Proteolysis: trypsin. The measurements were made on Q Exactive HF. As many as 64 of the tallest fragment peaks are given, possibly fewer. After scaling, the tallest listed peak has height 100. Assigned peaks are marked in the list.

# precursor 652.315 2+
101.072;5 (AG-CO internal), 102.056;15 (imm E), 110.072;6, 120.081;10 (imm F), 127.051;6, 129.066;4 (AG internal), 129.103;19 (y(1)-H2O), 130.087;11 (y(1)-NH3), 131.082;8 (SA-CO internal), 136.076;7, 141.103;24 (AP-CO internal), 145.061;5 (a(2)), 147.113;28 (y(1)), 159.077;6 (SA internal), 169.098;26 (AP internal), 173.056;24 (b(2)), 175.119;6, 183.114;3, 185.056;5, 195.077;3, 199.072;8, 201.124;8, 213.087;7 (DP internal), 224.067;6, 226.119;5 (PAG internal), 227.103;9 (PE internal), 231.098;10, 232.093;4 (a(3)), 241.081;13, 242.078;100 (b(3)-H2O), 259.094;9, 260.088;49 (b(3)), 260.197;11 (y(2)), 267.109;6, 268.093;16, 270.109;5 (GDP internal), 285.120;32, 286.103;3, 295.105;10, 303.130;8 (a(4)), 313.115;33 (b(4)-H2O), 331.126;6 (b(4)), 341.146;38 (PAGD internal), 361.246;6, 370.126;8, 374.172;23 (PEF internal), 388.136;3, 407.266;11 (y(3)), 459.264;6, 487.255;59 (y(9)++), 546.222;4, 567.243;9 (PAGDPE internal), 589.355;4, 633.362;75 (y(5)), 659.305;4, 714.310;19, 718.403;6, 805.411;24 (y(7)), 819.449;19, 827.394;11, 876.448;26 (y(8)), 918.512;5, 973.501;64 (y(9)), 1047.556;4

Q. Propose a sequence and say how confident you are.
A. GDSAPAGDPEFIK
ID confidence: firm, 99%
Also possible: -

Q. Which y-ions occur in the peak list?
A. y1, y2, y3, y5, y7, y8 and y9.

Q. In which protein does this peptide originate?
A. TnT (TpnT, A0A7D5FZP1, Locusta migratoria), residues 26 to 38.

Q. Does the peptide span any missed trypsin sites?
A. No.

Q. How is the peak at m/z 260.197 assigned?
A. The signal at m/z 260.197 is annotated y(2): the last 2 residues (IK), charge 1+.